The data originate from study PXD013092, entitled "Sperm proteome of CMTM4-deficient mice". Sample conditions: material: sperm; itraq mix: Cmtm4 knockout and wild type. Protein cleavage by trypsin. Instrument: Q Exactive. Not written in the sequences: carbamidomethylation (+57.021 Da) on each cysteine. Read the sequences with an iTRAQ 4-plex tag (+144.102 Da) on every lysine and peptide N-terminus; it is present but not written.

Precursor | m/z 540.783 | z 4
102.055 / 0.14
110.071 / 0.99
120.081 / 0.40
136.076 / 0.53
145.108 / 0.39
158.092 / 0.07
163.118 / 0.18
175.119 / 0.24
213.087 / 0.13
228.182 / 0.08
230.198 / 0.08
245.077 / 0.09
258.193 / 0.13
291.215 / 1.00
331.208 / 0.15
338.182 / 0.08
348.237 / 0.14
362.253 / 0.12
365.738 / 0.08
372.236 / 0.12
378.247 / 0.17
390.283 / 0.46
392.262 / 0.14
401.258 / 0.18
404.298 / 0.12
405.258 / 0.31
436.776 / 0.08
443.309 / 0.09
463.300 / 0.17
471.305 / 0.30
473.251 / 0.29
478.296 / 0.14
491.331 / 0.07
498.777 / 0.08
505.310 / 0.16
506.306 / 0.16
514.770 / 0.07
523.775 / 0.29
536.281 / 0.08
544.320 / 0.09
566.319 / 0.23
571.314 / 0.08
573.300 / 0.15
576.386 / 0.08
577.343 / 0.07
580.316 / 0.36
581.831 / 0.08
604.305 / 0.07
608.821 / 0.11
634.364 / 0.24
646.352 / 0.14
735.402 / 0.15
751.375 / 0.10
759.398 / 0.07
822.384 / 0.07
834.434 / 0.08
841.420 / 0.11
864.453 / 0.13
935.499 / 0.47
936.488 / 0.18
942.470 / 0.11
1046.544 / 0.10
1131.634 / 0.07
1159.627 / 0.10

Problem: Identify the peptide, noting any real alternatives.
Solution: LGLMRDDTLHETEDVK [99%]

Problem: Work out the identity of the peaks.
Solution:
  291.215 y1
  390.283 y2
  505.310 y3
  735.402 y5
  258.193 b1
  473.251 b7^2+
  1046.544 b8
  523.775 b8^2+
  1159.627 b9
  580.316 b9^2+
  514.770 b8-H2O^2+
  571.314 b9-H2O^2+
  230.198 a1
  1131.634 a9
  536.281 precursor-H2O^4+
  102.055 immonium E
  110.071 immonium H
  145.108 cleaved tag

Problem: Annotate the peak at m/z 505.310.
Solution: The peak at m/z 505.310 belongs to y3, i.e. the last 3 residues (DVK), charge 1+.

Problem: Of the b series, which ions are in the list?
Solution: b1, b7, b8 and b9.

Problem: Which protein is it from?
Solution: Cytochrome b-c1 complex subunit 7 (Uqcrb, Q9D855), residues 30 to 45.